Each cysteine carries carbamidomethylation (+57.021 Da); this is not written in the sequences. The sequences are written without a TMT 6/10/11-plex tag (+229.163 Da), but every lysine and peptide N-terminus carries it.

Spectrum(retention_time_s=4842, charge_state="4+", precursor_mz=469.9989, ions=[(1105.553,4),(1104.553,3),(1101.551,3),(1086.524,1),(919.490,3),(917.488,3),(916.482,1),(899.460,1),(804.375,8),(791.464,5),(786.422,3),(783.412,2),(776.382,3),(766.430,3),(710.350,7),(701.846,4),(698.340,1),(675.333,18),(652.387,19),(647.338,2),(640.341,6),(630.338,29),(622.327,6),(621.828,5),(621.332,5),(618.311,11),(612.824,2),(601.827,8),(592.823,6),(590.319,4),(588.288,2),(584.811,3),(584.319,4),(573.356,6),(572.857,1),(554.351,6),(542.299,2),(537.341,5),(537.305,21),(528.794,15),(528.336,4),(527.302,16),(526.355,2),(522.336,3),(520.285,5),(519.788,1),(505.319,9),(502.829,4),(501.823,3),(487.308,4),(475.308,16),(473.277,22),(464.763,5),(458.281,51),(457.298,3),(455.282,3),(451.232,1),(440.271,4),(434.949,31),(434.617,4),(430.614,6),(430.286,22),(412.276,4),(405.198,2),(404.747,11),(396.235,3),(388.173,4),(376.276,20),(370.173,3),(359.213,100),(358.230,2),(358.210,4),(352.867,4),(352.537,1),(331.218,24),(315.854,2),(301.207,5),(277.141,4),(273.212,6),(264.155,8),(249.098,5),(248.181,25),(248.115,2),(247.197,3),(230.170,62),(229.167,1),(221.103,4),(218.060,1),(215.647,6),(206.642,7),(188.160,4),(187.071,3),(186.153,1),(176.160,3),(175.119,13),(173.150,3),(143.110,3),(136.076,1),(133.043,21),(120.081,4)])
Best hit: EVCGEQHRFEK
Confidence: very high, 99%
Formula: C75[13C]8H131N21[15N]2O24S
Matched intensity: 65%
Bonds covered: 10 of 10
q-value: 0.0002
Protein's organism: Homo sapiens
Observed mass: 1875.966 Da
Order not fixed by the main ion series: none
Marked peaks: 359.21 = b1, 230.17 = cleaved tag, 458.28 = b2, 630.34 = y8++, 331.22 = a1, 430.29 = a2, 473.28 = y5++, 537.31 = y6++, 133.04 = Imm-C(cam), 376.28 = y1, 652.39 = y3, 675.33 = b4, 528.79 = y6-NH3++, 618.31 = b3, 404.75 = y4++, 505.32 = y2, 804.38 = b5, 601.83 = y7++, 710.35 = y9++, 622.33 = y8-NH3++ iso1, 592.82 = y7-H2O++, 791.46 = y4-NH3, 621.83 = y8-NH3++, 464.76 = y5-NH3++, 621.33 = y8-H2O++, 590.32 = a3, 440.27 = b2-H2O, 487.31 = y2-H2O, 701.85 = y9-NH3++, 120.08 = Imm-F, 187.07 = int(GE), 776.38 = a5, 396.24 = y4-NH3++, 647.34 = a4, 315.85 = y5+++, 218.06 = int(CG)

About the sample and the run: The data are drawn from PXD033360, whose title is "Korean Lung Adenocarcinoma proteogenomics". Species sampled: Homo sapiens. Experimental condition: material: lung tissue; clinical group: never-smoker lung adenocarcinoma without EGFR or ALK alteration; extract: tryptic peptides, high-pH reversed-phase fraction, global proteome; fraction: 3. The digest was prepared with trypsin. The instrument in this experiment was Q Exactive; ions were fragmented by HCD.